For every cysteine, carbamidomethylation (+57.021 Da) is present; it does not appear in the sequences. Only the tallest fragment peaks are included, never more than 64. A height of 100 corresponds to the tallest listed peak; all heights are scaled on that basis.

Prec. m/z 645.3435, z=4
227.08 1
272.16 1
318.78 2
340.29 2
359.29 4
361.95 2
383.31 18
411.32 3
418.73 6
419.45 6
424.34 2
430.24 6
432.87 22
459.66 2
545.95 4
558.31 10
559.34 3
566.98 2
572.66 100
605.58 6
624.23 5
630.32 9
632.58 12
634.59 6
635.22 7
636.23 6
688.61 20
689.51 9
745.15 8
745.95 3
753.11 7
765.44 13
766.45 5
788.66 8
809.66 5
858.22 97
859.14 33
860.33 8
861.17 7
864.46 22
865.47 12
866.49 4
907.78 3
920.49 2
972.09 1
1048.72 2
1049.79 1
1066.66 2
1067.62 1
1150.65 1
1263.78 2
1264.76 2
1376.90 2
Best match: [Carbamyl]-GHRIEEVPELPLVVEDKVEGYK
Estimated probability: 35%
Alternatives: -
Peak identities:
m/z 572.66: y15³⁺
m/z 858.22: y15²⁺
m/z 864.46: b7
m/z 432.87: b7²⁺
m/z 688.61: y12²⁺
m/z 383.31: b6²⁺
m/z 765.44: b6
m/z 865.47: b7 M+1
m/z 745.15: y13²⁺
m/z 605.58: y16³⁺
m/z 809.66: y14²⁺
m/z 766.45: b6 M+1
m/z 545.95: b9²⁺
m/z 907.78: y16²⁺

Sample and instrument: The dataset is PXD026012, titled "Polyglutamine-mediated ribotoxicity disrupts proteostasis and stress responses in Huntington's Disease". Species in the dataset: Homo sapiens and Mus musculus. Sample conditions: method: CID, ion trap MS/MS peak list (MaxQuant). The peptides come from proteins digested with trypsin. Expect fragment mass errors of up to 0.5 m/z.